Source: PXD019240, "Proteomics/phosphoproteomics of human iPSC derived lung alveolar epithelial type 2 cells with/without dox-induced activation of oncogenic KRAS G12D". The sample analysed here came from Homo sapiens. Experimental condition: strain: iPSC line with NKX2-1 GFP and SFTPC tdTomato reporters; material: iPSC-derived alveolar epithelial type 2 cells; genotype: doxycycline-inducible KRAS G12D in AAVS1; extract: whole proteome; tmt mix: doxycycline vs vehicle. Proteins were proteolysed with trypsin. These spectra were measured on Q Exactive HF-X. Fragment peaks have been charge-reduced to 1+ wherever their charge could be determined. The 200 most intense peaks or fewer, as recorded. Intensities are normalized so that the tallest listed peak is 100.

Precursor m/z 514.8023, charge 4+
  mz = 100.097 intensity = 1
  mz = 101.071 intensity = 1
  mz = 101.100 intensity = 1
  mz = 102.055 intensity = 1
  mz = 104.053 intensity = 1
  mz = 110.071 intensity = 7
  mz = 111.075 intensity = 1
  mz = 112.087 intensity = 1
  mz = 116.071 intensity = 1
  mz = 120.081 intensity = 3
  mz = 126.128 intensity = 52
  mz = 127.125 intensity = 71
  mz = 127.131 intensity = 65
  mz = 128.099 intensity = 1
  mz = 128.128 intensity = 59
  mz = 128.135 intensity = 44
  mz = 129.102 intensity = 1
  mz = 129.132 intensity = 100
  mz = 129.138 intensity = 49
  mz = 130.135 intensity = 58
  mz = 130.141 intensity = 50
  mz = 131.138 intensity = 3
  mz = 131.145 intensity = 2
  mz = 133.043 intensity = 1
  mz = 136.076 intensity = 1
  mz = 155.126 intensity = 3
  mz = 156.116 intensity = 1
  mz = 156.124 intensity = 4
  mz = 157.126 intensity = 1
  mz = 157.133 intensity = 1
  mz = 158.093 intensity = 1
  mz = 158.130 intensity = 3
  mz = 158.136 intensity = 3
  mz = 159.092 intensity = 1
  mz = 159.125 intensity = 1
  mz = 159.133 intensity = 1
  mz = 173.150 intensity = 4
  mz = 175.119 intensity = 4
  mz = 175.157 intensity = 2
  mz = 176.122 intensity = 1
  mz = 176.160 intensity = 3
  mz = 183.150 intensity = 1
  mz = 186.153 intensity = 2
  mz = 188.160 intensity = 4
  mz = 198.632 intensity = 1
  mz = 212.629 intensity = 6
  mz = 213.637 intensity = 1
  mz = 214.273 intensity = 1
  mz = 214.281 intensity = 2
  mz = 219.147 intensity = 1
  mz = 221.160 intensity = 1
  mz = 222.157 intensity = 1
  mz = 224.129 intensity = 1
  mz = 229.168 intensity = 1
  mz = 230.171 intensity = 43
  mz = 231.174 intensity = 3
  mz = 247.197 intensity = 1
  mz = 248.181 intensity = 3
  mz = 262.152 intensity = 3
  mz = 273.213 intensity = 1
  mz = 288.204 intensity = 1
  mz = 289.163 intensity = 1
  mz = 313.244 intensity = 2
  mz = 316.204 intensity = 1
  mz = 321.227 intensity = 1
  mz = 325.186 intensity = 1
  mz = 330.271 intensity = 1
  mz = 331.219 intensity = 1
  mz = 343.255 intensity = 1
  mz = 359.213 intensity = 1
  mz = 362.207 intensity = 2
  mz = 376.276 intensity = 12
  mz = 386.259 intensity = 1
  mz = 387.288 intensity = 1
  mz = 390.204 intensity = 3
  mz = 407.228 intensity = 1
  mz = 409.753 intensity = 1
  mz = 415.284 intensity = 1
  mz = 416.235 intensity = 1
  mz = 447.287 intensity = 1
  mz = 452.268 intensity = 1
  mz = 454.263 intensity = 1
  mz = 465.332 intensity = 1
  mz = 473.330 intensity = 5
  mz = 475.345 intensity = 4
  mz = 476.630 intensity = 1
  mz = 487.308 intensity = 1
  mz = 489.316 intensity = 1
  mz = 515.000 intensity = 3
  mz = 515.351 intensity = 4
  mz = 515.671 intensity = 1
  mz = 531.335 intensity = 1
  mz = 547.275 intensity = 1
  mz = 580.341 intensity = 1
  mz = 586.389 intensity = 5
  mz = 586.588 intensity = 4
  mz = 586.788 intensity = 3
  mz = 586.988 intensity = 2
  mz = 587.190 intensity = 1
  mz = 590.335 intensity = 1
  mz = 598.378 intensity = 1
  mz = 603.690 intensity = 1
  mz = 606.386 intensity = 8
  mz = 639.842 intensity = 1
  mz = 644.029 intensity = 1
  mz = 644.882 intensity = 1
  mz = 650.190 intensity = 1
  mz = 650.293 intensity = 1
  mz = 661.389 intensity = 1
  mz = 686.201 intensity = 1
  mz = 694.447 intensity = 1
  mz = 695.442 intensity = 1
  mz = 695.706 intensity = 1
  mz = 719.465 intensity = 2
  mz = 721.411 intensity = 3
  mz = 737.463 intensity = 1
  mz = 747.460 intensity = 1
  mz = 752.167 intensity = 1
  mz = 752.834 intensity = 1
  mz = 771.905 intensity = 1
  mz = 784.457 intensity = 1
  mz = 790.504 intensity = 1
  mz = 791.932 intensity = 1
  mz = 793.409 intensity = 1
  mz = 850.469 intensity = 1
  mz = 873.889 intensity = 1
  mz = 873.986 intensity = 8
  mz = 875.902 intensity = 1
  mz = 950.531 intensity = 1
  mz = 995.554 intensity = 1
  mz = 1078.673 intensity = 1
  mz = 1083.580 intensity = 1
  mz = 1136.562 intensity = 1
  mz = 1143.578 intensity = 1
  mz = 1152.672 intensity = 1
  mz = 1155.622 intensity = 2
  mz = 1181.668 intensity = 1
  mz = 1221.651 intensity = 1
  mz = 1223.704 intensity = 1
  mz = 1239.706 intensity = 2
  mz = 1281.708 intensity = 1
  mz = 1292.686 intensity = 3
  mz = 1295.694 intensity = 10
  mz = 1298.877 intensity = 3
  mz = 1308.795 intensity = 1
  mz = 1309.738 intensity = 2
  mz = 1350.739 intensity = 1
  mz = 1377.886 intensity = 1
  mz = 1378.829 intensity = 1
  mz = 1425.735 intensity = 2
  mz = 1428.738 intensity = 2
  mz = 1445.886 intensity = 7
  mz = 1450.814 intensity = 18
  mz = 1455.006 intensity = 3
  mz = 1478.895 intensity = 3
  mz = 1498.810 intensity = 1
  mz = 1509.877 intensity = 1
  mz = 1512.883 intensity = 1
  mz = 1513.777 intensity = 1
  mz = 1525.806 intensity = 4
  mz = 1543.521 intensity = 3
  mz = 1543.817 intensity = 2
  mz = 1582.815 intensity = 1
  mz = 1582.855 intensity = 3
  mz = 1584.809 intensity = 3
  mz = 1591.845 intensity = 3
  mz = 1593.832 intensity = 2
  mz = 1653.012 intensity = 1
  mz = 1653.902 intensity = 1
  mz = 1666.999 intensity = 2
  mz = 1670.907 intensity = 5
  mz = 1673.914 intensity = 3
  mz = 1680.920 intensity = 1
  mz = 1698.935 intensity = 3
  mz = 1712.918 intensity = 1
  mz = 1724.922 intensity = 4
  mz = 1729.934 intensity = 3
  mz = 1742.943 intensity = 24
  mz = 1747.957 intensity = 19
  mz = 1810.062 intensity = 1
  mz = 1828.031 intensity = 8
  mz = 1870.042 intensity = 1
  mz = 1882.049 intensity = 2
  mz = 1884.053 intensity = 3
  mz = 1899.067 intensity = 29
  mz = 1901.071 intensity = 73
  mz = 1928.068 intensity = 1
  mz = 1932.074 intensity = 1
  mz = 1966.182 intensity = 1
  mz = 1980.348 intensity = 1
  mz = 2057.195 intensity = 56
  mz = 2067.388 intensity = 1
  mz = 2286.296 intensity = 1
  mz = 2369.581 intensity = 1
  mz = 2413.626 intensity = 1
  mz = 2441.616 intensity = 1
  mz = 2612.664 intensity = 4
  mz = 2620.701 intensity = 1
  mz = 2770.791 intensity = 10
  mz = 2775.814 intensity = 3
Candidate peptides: {"[TMT6plex]-C[Carbamidomethyl]K[TMT6plex]AC[Carbamidomethyl]K[TMT6plex]DMVK[TMT6plex]": "highly likely, 90%"}
Modifications: a TMT 6/10/11-plex tag on the N-terminus, carbamidomethylation on C1, a TMT 6/10/11-plex tag on K2, carbamidomethylation on C4, a TMT 6/10/11-plex tag on K5 and a TMT 6/10/11-plex tag on K9
Explained intensity: 58%
Source protein: DNA (cytosine-5)-methyltransferase 1 (DNMT1, P26358)
Measured neutral mass: 2055.180 Da
Peak annotations: immonium M at 104.053; tag reporter at 126.128; tag reporter at 127.125; tag reporter at 127.131; tag reporter at 128.128; tag reporter at 128.135; tag reporter at 129.132; tag reporter at 129.138; tag reporter at 130.135; tag reporter at 130.141; tag reporter at 131.138; tag reporter at 131.145; immonium C(cam) at 133.043; intact tag at 230.171; intact tag 13C at 231.174; a(1) at 362.207; y(1) at 376.276; b(1) at 390.204; b(3)²⁺ at 409.753; y(2) at 475.345; y(3) at 606.386; a(2) at 719.465; y(4) at 721.411; b(2) at 747.460; a(3) at 790.504; y(5) at 1078.673; y(7) at 1309.738; b(6) at 1450.814; y(8) at 1666.999; b(8) at 1680.920